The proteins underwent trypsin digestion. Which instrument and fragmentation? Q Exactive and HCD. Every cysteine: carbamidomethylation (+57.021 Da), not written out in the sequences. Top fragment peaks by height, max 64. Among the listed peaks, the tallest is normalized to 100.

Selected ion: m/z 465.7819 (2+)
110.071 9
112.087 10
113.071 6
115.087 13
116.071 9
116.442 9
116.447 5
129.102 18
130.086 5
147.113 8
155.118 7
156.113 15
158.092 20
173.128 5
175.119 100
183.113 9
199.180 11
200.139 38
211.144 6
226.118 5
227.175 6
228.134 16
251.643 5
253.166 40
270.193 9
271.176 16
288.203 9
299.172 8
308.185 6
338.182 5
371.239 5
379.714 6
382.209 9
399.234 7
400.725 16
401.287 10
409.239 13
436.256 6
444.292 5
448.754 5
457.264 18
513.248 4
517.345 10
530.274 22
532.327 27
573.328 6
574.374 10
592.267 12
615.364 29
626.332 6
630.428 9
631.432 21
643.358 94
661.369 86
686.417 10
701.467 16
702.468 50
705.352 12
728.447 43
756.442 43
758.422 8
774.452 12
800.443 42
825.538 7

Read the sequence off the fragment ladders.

Converting the precursor at m/z 465.7819 (2+) to neutral mass gives 929.549 Da.

With water plus a proton (19.018) as the starting point, the y ladder from the C-terminus reads:
y1 175.119: +156.101 = R
y2 288.203: +113.084 = L/I
y3 401.287: +113.084 = L/I
y4 532.327: +131.040 = M
y5 661.369: +129.042 = E
Taking the last y ion from MH+ leaves 269.19 = possibly L/I + R (order not shown)

b series, N-terminal end first, starting from the mass of a proton (1.007):
b2 270.193: +269.186 = possibly L/I + R (order not shown)
b3 399.234: +129.041 = E
b4 530.274: +131.040 = M
b5 643.358: +113.084 = L/I
b6 756.442: +113.084 = L/I
Last b ion to whole peptide (MH+, less water): 156.10 = R

Sequence with mass gaps: [gap 269.186]EMLLR. Mass does not tell L from I, so L stands for either.

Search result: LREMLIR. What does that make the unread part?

- LR: calculated 269.185, observed 269.186
The peptide's calculated mass is 929.548 Da.

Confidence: 0.99
Fragment matches: y1 +R (175.119); y2 +I (288.203); y3 +L (401.287); y4 +M (532.327); y5 +E (661.369); y6++ +R (409.239); b2 +LR (270.193); b3 +E (399.234); b4 +M (530.274); b5 +L (643.358); b6 +I (756.442); y1-NH3 (158.092); y2-NH3 (271.176); y6-NH3 (800.443); y6-NH3++ (400.725); b2-NH3 (253.166); b3-NH3 (382.209); b4-NH3 (513.248); b5-NH3 (626.332); a3 (371.239); a5 (615.364); a6 (728.447); precursor-NH3++ (457.264); LI-CO internal (199.180); LI internal (227.175); immonium R-NH3 (112.087)